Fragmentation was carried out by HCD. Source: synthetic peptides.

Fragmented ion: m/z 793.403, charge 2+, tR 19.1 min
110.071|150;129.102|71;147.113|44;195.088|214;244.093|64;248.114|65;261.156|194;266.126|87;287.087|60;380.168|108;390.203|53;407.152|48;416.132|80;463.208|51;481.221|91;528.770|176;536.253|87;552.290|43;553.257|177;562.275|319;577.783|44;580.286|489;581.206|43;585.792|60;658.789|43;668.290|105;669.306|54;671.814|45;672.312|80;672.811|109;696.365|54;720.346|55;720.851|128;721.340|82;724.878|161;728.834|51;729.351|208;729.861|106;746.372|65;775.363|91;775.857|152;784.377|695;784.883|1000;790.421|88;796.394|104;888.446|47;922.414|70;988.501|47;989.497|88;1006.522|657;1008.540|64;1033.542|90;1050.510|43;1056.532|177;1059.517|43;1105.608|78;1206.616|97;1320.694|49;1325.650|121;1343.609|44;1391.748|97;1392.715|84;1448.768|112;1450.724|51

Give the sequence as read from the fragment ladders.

Precursor m/z 793.403 at 2+ works out to 1584.791 Da neutral mass.

From a start of water plus a proton (19.018), the y ions read from the C-terminal end:
y1 147.113: +128.095 = K
y2 261.156: +114.043 = N
y3 390.203: +129.047 = E
y4 553.257: +163.054 = Y
y5 668.290: +115.033 = D
y6 796.394: +128.104 = K
y8 1006.522: +210.128 = tentatively L/I + P, order unknown
y9 1105.608: +99.086 = V
y11 1320.694: +215.086 = tentatively N + T, or Q + S, order unknown
Difference between MH+ and the last y ion: 265.10 = tentatively H + Q, order unknown

From the N-terminus, the b series, with one proton (1.007) as its origin:
b2 195.088: +194.081 = tentatively G + H, order unknown
b3 266.126: +71.038 = A
b4 380.168: +114.042 = N
b5 481.221: +101.053 = T
b6 580.286: +99.065 = V
b8 790.421: +210.135 = tentatively L/I + P, order unknown
b10 1033.542: +243.121 = tentatively D + K, or R + S, order unknown
b12 1325.650: +292.108 = tentatively E + Y, order unknown
From the last b ion to the whole peptide (MH+, less water): 242.14 = tentatively E + L/I, or K + N, order unknown

That gives [gap 194.081]ANTV[gap 210.135]KDYENK; these steps do not settle the rest.

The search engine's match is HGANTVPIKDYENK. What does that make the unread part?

HG accounts for the 194.081 gap (calc. 194.080).
PI accounts for the 210.135 gap (calc. 210.137).
Whole peptide: calculated 1584.790 Da, measured 1584.791.

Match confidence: high, 99%
Fragment assignments:
| m/z | ion |
|---|---|
| 147.113 | y1 +K |
| 261.156 | y2 +N |
| 390.203 | y3 +E |
| 553.257 | y4 +Y |
| 668.290 | y5 +D |
| 796.394 | y6 +K |
| 1006.522 | y8 +PI |
| 1105.608 | y9 +V |
| 1320.694 | y11 +NT |
| 696.365 | y12^2 +A |
| 724.878 | y13^2 +G |
| 195.088 | b2 +HG |
| 266.126 | b3 +A |
| 380.168 | b4 +N |
| 481.221 | b5 +T |
| 580.286 | b6 +V |
| 790.421 | b8 +PI |
| 1033.542 | b10 +KD |
| 1325.650 | b12 +YE |
| 720.346 | b13^2 +N |
| 129.102 | y1-H2O |
| 988.501 | y8-H2O |
| 989.497 | y8-NH3 |
| 248.114 | b3-H2O |
| 463.208 | b5-H2O |
| 562.275 | b6-H2O |
| 552.290 | a6 |
| 784.883 | precursor-NH3^2 |
| 244.093 | int(EN) |
| 746.372 | int(PIKDYE) |
| 110.071 | imm(H) |